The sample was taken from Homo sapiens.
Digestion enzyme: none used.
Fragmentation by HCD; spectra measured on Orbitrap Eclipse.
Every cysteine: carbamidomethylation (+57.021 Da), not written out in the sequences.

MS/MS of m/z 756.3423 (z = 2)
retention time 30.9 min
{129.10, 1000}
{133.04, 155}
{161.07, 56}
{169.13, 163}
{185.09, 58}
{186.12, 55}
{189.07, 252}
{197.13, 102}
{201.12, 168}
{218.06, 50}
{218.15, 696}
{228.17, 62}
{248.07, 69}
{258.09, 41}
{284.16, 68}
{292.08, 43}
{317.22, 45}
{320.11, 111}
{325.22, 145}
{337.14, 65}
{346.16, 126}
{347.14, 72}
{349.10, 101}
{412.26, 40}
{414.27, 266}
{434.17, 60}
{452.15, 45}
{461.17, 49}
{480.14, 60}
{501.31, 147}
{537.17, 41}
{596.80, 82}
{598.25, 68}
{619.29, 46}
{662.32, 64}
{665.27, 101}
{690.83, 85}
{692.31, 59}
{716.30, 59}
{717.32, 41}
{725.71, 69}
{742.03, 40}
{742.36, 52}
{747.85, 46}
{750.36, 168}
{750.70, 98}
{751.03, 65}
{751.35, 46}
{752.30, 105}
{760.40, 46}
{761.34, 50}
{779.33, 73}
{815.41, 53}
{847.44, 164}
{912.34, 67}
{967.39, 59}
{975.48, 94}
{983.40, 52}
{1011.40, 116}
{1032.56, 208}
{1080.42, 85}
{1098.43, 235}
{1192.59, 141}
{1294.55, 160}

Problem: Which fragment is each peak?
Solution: 218.15 (y2+ +KA) | 317.22 (y3+ +V) | 414.27 (y4+ +P) | 501.31 (y5+ +S) | 760.40 (y7+ +CV) | 847.44 (y8+ +S) | 1032.56 (y10+ +GK) | 1192.59 (y11+ +C) | 596.80 (y11++) | 662.32 (y12++ +M) | 690.83 (y13++ +G) | 189.07 (b2+ +MG) | 320.11 (b3+ +M) | 480.14 (b4+ +C) | 537.17 (b5+ +G) | 665.27 (b6+ +K) | 752.30 (b7+ +S) | 912.34 (b8+ +C) | 1011.40 (b9+ +V) | 1098.43 (b10+ +S) | 598.25 (b11++ +P) | 1294.55 (b12+ +V) | 201.12 (y2-NH3+) | 1080.42 (b10-H2O+) | 161.07 (a2+) | 452.15 (a4+) | 983.40 (a9+) | 747.85 (prec-NH3++) | 185.09 (internal-SP) | 186.12 (internal-GK) | 218.06 (internal-CG) | 228.17 (internal-VK) | 248.07 (internal-SC) | 284.16 (internal-VSP) | 292.08 (internal-MC) | 325.22 (internal-PVK) | 346.16 (internal-CGK) | 347.14 (internal-SCV) | 349.10 (internal-GMC) | 412.26 (internal-SPVK) | 434.17 (internal-SCVS)

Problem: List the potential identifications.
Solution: MGMCGKSCVSPVKA (prob. 0.99)

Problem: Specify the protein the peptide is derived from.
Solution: Antileukoproteinase (SLPI, P03973), residues 119 to 132.

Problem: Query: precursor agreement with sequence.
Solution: Error in ppm: -4.2 (calculated m/z 756.3455).

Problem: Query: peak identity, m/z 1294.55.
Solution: It is b12+ at m/z 1294.55: the first 12 residues (MGMCGKSCVSPV), charge 1+.

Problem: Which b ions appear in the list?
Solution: b2, b3, b4, b5, b6, b7, b8, b9, b10, b11 and b12.